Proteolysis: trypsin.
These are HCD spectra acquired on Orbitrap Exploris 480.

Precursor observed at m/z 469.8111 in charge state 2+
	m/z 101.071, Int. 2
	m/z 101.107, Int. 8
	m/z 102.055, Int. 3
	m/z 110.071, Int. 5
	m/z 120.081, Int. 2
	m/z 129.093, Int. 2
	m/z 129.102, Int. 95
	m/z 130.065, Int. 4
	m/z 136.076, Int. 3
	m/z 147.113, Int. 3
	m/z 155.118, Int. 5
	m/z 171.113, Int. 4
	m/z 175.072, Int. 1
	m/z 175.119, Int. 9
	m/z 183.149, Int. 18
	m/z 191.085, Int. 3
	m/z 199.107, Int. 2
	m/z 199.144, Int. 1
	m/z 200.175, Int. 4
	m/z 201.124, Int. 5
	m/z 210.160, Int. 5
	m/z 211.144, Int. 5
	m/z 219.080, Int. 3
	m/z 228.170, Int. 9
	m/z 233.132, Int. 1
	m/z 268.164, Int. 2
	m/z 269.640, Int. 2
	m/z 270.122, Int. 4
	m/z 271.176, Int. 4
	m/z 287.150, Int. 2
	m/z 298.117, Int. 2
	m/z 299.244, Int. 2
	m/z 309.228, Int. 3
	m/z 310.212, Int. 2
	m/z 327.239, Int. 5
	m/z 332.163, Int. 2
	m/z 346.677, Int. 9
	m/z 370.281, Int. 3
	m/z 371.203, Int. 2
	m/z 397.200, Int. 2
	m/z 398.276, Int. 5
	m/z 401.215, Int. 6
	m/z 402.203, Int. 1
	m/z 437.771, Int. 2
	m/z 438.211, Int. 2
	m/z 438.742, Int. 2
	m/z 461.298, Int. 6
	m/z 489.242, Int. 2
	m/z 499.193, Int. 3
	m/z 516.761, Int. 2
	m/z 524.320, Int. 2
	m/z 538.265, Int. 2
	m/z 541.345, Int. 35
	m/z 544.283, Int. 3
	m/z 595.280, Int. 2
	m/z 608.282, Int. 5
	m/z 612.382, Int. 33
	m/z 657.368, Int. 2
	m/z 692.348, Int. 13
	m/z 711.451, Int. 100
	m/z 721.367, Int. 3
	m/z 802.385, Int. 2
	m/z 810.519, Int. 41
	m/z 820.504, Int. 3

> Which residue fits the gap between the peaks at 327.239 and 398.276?
The gap is 71.037, which matches alanine (A), residue mass 71.037.

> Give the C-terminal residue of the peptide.
Arginine [R].

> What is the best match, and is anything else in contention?
KVVAPVAVR
Est. probability: 0.99

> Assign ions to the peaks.
175.12 (y1), 541.35 (y5), 271.18 (y5(2+)), 612.38 (y6), 711.45 (y7), 810.52 (y8), 228.17 (b2), 327.24 (b3), 398.28 (b4), 524.32 (y5-NH3), 210.16 (b2-H2O), 211.14 (b2-NH3), 309.23 (b3-H2O), 310.21 (b3-NH3), 101.11 (a1), 200.18 (a2), 299.24 (a3), 370.28 (a4), 461.30 (precursor-NH3(2+)), 171.11 (int(VA)), 199.14 (int(VV)), 268.16 (int(VAP))